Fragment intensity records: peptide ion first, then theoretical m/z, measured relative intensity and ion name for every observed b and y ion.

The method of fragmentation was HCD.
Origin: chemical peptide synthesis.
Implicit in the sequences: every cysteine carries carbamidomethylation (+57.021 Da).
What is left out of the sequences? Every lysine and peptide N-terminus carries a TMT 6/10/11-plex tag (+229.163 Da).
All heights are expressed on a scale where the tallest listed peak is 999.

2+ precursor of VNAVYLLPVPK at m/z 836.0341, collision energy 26
329.239	120	b1+
376.276	20	y1+
443.282	50	b2+
473.328	999	y2+
514.319	120	b3+
572.397	20	y3+
613.387	350	b4+
669.450	959	y4+
776.450	230	b5+
782.534	240	y5+
889.534	420	b6+
895.618	130	y6+
1002.619	859	b7+
1058.681	220	y7+
1099.671	20	b8+
1157.750	60	y8+
1198.740	360	b9+
1228.787	30	y9+
1342.830	70	y10+

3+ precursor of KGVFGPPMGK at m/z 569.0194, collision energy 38
294.218	40	b1++
322.728	190	b2++
331.199	210	y4++
372.263	529	b3++
376.276	200	y1+
379.725	470	y5++
408.236	20	y6++
433.297	330	y2+
445.797	430	b4++
474.308	999	b5++
522.834	280	b6++
564.338	200	y3+
587.428	70	b1+
636.881	100	b8++
644.450	60	b2+
661.390	789	y4+
665.391	30	b9++
743.518	140	b3+
758.443	260	y5+
815.465	250	y6+
890.586	130	b4+
947.608	210	b5+
962.533	100	y7+
1118.623	50	y9+

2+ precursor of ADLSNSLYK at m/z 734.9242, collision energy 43
301.207	270	b1+
376.276	320	y1+
416.234	999	b2+
529.318	150	b3+
539.339	200	y2+
616.350	110	b4+
652.423	50	y3+
730.393	140	b5+
739.455	50	y4+
817.425	150	b6+
853.498	20	y5+
930.509	40	b7+
940.530	30	y6+
1053.614	20	y7+
1093.573	10	b8+

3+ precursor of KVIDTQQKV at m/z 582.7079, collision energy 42
118.086	20	y1+
294.218	360	b1++
343.752	400	b2++
400.294	170	b3++
457.807	999	b4++
475.344	310	y2+
508.331	120	b5++
572.361	170	b6++
587.428	120	b1+
603.403	200	y3+
636.390	90	b7++
686.497	70	b2+
731.461	60	y4+
832.509	210	y5+
914.608	140	b4+
947.536	130	y6+
1015.655	40	b5+
1060.620	60	y7+
1143.714	30	b6+
1159.688	40	y8+

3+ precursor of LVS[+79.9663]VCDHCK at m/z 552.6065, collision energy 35
337.186	480	y3++
343.254	140	b1+
376.276	539	y1+
394.700	120	y4++
442.323	110	b2+
474.715	130	y5++
524.249	80	y6++
536.306	999	y2+
673.365	190	y3+
788.392	70	y4+
983.447	30	b6+

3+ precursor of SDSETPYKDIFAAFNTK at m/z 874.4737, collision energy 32
317.202	60	b1+
376.276	230	y1+
432.229	280	b2+
477.323	100	y2+
519.261	20	b3+
591.366	170	y3+
648.304	130	b4+
683.866	160	b8++
738.435	210	y4+
741.380	999	b9++
749.352	100	b5+
797.922	430	b10++
806.977	80	y10++
809.472	260	y5+
871.456	370	b11++
880.509	240	y6+
906.975	400	b12++
937.035	250	y12++
942.493	280	b13++
987.559	140	y13++
1009.468	30	b7+
1016.027	120	b14++
1027.577	250	y7+
1052.080	40	y14++
1073.049	100	b15++
1095.596	240	y15++
1123.573	40	b16++
1140.661	250	y8+
1153.109	60	y16++
1255.688	90	y9+
1481.752	40	b9+

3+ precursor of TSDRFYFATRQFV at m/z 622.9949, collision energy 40
118.086	171	y1+
265.155	257	y2+
331.218	157	b1+
345.193	585	b4++
418.250	214	b2+
418.727	114	b5++
500.258	314	b6++
533.277	999	b3+
573.793	257	b7++
609.311	657	b8++
650.362	228	y5+
659.835	428	b9++
667.854	414	y10++
721.399	585	y6+
737.886	342	b10++
868.468	728	y7+
1031.531	271	y8+
1178.599	243	y9+

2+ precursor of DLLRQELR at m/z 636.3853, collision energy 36
175.119	539	y1+
288.203	999	y2+
345.197	330	b1+
364.237	40	b4++
407.748	20	y6++
417.246	30	y3+
428.266	30	b5++
458.281	100	b2+
464.290	939	y7++
492.787	140	b6++
545.304	110	y4+
549.329	120	b7++
571.365	120	b3+
701.405	20	y5+
727.466	80	b4+
814.489	30	y6+
855.525	50	b5+
927.573	160	y7+
984.568	579	b6+
1097.652	270	b7+

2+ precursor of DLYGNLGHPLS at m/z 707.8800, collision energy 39
110.071	999	immonium H
219.134	80	y2+
316.187	180	y3+
345.197	340	b1+
453.246	20	y4+
458.281	250	b2+
550.290	50	b8++
598.817	20	b9++
621.345	180	b3+
623.351	10	y6+
678.366	160	b4+
792.409	519	b5+
794.416	60	y8+
905.493	200	b6+
962.514	420	b7+
1099.573	20	b8+

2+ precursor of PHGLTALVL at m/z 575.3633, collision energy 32
132.102	20	y1+
231.170	90	y2+
317.697	50	b4++
368.221	220	b5++
403.740	999	b6++
460.282	300	b7++
464.282	20	b2+
509.816	20	b8++
521.303	20	b3+
634.387	40	b4+
735.435	30	b5+
806.472	220	b6+
919.556	200	b7+
1018.625	20	b8+

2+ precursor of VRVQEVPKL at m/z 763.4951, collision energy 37
329.239	120	b1+
421.258	40	b5++
485.340	190	b2+
489.360	60	y2+
584.408	60	b3+
586.413	999	y3+
599.379	60	y8++
685.481	310	y4+
697.948	490	b8++
712.467	50	b4+
814.524	100	y5+
841.509	460	b5+
940.578	320	b6+
942.582	80	y6+
1041.651	110	y7+

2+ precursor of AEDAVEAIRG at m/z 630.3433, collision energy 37
232.140	70	y2+
301.207	160	b1+
416.262	460	y4+
430.250	120	b2+
545.277	679	b3+
592.827	300	b9++
616.314	420	b4+
715.410	999	y7+
830.437	160	y8+
844.425	549	b6+
915.462	430	b7+
959.479	120	y9+
1028.546	60	b8+